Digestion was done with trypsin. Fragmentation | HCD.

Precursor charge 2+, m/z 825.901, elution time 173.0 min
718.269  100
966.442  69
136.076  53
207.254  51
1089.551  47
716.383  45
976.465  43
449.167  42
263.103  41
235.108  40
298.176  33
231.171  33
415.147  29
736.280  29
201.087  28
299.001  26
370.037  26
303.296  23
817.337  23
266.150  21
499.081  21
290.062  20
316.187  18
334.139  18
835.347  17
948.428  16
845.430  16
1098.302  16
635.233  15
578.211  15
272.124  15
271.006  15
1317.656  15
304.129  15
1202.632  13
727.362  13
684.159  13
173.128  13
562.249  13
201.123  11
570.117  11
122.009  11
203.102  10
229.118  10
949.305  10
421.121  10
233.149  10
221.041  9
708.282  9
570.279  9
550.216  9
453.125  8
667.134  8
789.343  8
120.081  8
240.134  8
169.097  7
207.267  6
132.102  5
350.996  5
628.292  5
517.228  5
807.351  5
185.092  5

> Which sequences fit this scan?
DFADILMEPTLEEK, 99%

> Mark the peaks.
716.38 is y6; 845.43 is y7; 976.47 is y8; 1089.55 is y9; 1202.63 is y10; 1317.66 is y11; 263.10 is b2; 334.14 is b3; 449.17 is b4; 562.25 is b5; 235.11 is a2; 570.28 is internal-PTLEE; 120.08 is Imm-F

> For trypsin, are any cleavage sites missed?
Zero.

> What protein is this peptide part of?
Midasin (Mdn1, A2ANY6), residues 3575 to 3588.

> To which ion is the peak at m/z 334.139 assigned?
At m/z 334.139: b3, corresponding to the first 3 residues (DFA), charge 1+.